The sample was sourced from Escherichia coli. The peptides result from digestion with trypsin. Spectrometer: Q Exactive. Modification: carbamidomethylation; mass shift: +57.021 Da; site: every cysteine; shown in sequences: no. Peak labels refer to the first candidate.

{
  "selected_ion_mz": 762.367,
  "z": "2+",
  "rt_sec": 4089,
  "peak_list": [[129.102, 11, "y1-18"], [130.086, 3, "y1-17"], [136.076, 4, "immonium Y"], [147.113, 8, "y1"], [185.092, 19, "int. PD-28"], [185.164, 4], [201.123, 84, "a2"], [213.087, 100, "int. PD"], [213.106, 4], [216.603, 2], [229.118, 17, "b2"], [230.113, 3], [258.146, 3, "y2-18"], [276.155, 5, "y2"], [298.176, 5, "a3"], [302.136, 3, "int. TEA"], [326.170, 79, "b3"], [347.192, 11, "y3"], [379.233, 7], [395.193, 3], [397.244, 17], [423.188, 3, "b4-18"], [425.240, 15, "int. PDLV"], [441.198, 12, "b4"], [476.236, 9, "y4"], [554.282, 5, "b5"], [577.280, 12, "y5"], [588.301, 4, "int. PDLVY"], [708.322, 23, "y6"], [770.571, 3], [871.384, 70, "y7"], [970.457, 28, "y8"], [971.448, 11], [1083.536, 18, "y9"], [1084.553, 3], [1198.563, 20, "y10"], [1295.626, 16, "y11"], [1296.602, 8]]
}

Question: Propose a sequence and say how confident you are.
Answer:
1. DLPDLVYMTEAEK (very high)

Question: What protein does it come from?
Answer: Protein translocase subunit SecA (secA, Q8X996), residues 422 to 434.